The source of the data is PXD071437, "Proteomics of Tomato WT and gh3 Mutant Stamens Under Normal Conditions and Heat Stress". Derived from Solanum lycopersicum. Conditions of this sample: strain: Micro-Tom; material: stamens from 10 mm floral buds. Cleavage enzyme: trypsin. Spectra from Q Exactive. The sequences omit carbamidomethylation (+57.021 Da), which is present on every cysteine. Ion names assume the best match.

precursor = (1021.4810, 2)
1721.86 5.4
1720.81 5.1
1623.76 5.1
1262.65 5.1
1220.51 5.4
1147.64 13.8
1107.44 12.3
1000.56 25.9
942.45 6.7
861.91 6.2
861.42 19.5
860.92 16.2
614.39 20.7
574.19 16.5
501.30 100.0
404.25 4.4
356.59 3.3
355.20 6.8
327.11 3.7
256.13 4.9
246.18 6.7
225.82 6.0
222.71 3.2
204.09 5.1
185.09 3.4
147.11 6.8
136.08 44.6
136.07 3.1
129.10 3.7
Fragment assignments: 147.11 -> y1; 246.18 -> y2; 404.25 -> y4; 501.30 -> y5; 614.39 -> y6; 1000.56 -> y10; 1147.64 -> y11; 1262.65 -> y12; 1623.76 -> y15; 1720.81 -> y16; 860.92 -> y16^2; 942.45 -> y17^2; 129.10 -> y1-H2O; 185.09 -> PS internal; 256.13 -> PSA internal; 355.20 -> PSAV internal; 574.19 -> PSCND internal; 136.08 -> Y immonium; 861.42 -> y16^2 isotope
First choice: SAYPSCNDFGSEIIPSAVK
Est. probability: 99%
Elemental formula: C89H136N22O31S; Calculated monoisotopic mass: 2040.9463 Da; Explained intensity: 85%; Bond coverage: 11 of 18; Observed mass: 2040.947 Da; Stretches of unproven order: S1-A2, S5-N7, G10-I13, S16-A17